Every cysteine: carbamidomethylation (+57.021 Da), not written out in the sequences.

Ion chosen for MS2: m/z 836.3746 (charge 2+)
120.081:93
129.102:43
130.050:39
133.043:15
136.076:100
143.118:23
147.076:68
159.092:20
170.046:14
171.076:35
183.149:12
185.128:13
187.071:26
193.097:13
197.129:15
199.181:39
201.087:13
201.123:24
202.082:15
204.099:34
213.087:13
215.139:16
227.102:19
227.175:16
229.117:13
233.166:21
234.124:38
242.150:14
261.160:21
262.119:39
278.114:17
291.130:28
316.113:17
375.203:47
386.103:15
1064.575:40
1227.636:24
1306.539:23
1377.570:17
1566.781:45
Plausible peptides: {"NFILDQCNVYNSGQ": "more likely than not"}
Measured neutral mass: 1670.735 Da
Peak annotations: y1 +Q = 147.076, y2 +G = 204.099, y3 +S = 291.130, b2 +NF = 262.119, b3 +I = 375.203, y1-17 = 130.050, y2-17 = 187.071, a2 = 234.124, int(IL-28) = 199.181, int(LD-28) = 201.123, int(NS) = 202.082, int(IL) = 227.175, int(LD) = 229.117, int(FI-28) = 233.166, int(FI) = 261.160, int(YN) = 278.114, F immonium = 120.081, C(cam) immonium = 133.043, Y immonium = 136.076

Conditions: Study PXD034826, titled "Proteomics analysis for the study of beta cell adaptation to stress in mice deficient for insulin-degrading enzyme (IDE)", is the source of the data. Sample source (organism): Mus musculus. Conditions of this sample: strain: NOD; material: pancreatic islets. The digest was prepared with trypsin. Data acquired on timsTOF. Fragments with a clear isotope pattern were recalculated as singly charged ions.